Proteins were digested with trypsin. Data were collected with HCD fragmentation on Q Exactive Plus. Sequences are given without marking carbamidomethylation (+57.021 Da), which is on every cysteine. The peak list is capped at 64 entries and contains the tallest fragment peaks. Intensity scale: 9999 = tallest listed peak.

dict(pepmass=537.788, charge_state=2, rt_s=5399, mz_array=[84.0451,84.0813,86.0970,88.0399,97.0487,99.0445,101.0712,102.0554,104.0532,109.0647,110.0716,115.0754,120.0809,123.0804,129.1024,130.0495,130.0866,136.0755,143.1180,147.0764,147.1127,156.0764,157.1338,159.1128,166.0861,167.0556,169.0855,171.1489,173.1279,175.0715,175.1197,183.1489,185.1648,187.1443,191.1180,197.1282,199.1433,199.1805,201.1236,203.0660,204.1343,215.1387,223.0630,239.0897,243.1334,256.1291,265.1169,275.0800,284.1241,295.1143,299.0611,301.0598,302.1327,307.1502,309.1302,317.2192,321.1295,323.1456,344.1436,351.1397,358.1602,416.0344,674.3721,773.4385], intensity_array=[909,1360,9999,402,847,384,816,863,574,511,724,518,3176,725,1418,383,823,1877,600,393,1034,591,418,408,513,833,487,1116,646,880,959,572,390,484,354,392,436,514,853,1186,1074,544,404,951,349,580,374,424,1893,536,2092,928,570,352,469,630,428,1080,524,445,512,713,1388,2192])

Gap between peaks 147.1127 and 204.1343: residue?
Gap of 57.0216 observed, consistent with residue mass 57.0215 for glycine (G).

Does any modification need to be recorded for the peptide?
No modifications to list.

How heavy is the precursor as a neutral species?
First m/z − 1.00728, then × 2: 1073.561 Da.

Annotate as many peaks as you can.
- y1, 147.1127
- y2, 204.1343
- y3, 317.2192
- y6, 674.3721
- y7, 773.4385
- b2, 203.0660
- b3, 302.1327
- y1-18, 129.1024
- y1-17, 130.0866
- b3-18, 284.1241
- a1, 88.0399
- a2, 175.0715
- VDE internal, 344.1436
- DEL internal, 358.1602
- immonium E-18, 84.0451
- immonium K-17, 84.0813
- immonium L/I, 86.0970
- immonium E, 102.0554

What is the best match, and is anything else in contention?
DSVVDELLGK, 99%

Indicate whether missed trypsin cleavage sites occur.
Zero missed sites.

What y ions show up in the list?
y1, y2, y3, y6 and y7.

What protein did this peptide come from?
Uncharacterized protein (GL50803_00104139, A0A644EZ17, Giardia intestinalis), residues 810 to 819.

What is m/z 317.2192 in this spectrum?
At m/z 317.2192 the ion is y3, which denotes the last 3 residues (LGK), charge 1+.